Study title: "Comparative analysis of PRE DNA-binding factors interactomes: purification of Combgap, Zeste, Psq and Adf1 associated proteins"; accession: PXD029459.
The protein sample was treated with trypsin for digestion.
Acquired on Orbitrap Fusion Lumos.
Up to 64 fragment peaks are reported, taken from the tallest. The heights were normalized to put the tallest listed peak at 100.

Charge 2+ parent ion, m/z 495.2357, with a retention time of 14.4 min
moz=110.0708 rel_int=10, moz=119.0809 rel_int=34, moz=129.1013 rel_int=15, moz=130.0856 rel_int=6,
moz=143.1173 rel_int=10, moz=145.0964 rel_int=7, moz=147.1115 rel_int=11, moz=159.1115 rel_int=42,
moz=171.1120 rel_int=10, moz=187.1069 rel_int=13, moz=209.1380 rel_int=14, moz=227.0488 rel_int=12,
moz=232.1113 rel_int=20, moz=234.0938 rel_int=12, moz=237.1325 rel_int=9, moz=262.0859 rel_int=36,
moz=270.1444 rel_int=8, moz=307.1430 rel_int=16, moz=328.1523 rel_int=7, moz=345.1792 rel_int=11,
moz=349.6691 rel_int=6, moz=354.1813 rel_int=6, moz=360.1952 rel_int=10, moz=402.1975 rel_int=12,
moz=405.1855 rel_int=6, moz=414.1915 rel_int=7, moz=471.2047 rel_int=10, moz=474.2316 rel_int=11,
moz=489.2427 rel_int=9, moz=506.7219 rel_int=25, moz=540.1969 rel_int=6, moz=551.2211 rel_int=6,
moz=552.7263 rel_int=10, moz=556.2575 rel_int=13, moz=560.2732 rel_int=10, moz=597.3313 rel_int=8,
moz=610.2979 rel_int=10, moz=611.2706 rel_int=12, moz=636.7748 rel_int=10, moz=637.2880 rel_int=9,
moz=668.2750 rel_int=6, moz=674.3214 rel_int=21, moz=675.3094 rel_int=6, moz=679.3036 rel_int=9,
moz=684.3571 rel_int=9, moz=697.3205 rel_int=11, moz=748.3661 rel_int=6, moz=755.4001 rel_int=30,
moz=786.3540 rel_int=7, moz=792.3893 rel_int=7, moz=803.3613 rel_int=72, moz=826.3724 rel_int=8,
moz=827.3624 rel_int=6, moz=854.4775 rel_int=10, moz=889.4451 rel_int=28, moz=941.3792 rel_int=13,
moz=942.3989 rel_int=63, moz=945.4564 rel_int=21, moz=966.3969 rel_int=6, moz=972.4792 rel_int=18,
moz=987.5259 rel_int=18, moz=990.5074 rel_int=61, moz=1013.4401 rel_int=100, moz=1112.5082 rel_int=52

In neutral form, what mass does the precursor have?
In daltons, 988.457, from (m/z − 1.00728) × 2.

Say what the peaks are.
mz,ion
159.11,a2
187.11,b2
360.20,y3
489.24,y4
560.27,y5
674.32,y6
803.36,y7

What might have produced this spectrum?
SVENAEGQR
Posterior probability: 99%
Probable co-eluting peptide: TPLKEDC(cam)K (2+, m/z 495.75): y1 147.11, y2 307.14, y5 679.30, b6 684.36, y6 792.39, y7 889.45